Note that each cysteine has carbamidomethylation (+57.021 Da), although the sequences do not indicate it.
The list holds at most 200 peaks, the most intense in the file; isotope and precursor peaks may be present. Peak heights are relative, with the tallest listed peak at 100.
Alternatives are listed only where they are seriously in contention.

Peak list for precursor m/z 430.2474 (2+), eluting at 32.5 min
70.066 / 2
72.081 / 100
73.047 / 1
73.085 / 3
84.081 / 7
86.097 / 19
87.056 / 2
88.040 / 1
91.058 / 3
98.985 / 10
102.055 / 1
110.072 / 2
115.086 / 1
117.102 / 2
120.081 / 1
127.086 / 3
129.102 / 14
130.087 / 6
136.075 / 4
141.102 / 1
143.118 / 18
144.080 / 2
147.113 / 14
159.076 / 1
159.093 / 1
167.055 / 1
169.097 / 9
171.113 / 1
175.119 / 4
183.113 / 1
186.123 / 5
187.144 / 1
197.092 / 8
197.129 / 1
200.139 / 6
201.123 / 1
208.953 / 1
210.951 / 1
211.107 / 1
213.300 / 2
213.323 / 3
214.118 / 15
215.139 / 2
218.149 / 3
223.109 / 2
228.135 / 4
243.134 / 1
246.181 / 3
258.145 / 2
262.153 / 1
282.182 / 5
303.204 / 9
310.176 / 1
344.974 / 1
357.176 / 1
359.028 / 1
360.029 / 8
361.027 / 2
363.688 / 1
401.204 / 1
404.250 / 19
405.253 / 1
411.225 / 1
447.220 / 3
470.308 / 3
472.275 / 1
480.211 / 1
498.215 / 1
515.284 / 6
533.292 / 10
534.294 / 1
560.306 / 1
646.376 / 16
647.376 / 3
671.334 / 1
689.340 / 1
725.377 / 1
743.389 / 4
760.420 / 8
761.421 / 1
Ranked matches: {"VNLETGVK": "99%"}
Modifications: none | Monoisotopic mass: 858.4811 Da | Share of listed intensity explained: 71% | Measured neutral mass: 858.480 Da | Residues the ladder does not order: none
Peak identities:
* 72.081 = imm. V
* 73.085 = imm. V M+1
* 84.081 = imm. K-NH3
* 86.097 = imm. L/I
* 87.056 = imm. N
* 102.055 = imm. E
* 129.102 = y1-H2O
* 130.087 = y1-NH3
* 147.113 = y1
* 159.076 = internal-TG
* 186.123 = a2
* 197.092 = b2-NH3
* 200.139 = internal-NL-CO
* 214.118 = b2
* 215.139 = internal-LE-CO
* 228.135 = internal-NL
* 243.134 = internal-LE
* 246.181 = y2
* 258.145 = y5-H2O^2+
* 303.204 = y3
* 310.176 = b3-NH3
* 357.176 = internal-NLE
* 401.204 = internal-LETG
* 404.250 = y4
* 405.253 = y4 M+1
* 515.284 = y5-H2O
* 533.292 = y5
* 534.294 = y5 M+1
* 646.376 = y6
* 647.376 = y6 M+1
* 743.389 = y7-NH3
* 760.420 = y7
* 761.421 = y7 M+1

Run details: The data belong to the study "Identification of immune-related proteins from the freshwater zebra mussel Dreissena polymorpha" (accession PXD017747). Organism(s): Dreissena polymorpha. Digestion was done with trypsin. The instrument was Q Exactive HF.